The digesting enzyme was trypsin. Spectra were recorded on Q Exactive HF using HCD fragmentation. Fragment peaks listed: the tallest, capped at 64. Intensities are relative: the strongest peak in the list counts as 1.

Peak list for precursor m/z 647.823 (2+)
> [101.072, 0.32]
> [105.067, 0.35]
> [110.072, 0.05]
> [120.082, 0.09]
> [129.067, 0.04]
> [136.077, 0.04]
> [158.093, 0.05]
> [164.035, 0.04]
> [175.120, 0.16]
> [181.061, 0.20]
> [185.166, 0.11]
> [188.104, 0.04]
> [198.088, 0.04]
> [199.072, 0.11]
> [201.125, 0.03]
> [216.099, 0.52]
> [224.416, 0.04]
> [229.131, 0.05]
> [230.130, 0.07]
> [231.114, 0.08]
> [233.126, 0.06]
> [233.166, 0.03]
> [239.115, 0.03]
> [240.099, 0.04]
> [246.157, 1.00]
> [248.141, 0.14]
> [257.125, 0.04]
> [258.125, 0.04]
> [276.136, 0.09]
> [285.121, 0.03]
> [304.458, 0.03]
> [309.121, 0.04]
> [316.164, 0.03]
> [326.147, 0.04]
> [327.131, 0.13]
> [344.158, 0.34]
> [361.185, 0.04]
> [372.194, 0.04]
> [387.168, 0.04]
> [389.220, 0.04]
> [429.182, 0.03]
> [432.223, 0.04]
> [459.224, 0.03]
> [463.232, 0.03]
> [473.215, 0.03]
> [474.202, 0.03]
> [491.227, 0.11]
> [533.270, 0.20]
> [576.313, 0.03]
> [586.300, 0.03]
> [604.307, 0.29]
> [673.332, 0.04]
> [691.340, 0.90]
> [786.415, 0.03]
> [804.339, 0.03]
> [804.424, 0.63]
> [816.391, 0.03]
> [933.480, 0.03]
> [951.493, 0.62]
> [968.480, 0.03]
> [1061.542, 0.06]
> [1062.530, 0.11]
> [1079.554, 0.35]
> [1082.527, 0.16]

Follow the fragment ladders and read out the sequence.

The neutral mass calculated from the precursor m/z 647.823 and charge 2+ is 1293.631 Da.

Start at 19.018 (water plus a proton) and follow the y series from the C-terminus:
y1 175.120: +156.102 = R
y2 246.157: +71.037 = A
y3 361.185: +115.028 = D
y4 432.223: +71.038 = A
y5 533.270: +101.047 = T
y? 804.424: +271.154 = a stretch of undetermined residues
y? 951.493: +147.069 = F
y? 1079.554: +128.061 = Q
Delta mass, final y ion to intact peptide (MH+): 215.08 = a mass that would fit N + T, or Q + S

The b series is read from the N-terminus and starts from a proton (1.007):
b2 216.099: +215.092 = a mass that would fit N + T, or Q + S
b3 344.158: +128.059 = Q
b4 491.227: +147.069 = F
b5 604.307: +113.080 = L/I
b6 691.340: +87.033 = S

Given the precursor mass, the b ion at 691.340 and the y ion at 533.270 break bonds that are 71.04 apart: A

Result: (215.092 Da)QFLSATADAR, incomplete where a mass is shown. Leu and Ile weigh the same, so both are written L.

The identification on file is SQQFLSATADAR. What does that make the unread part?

215.092 = SQ (calculated 215.091)
Whole peptide: calculated 1293.631 Da, measured 1293.631.

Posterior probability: 99%
Peak annotations: 175.120 -> y1, 246.157 -> y2, 361.185 -> y3, 432.223 -> y4, 533.270 -> y5, 804.424 -> y8, 951.493 -> y9, 1079.554 -> y10, 216.099 -> b2, 344.158 -> b3, 491.227 -> b4, 604.307 -> b5, 691.340 -> b6, 158.093 -> y1-17, 229.131 -> y2-17, 786.415 -> y8-18, 933.480 -> y9-18, 1061.542 -> y10-18, 1062.530 -> y10-17, 198.088 -> b2-18, 199.072 -> b2-17, 326.147 -> b3-18, 327.131 -> b3-17, 473.215 -> b4-18, 474.202 -> b4-17, 586.300 -> b5-18, 673.332 -> b6-18, 188.104 -> a2, 316.164 -> a3, 463.232 -> a4, 576.313 -> a5, 201.125 -> internal LS, 248.141 -> internal QF-28, 257.125 -> internal QQ, 276.136 -> internal QF, 389.220 -> internal QFL, 101.072 -> imm(Q), 120.082 -> imm(F)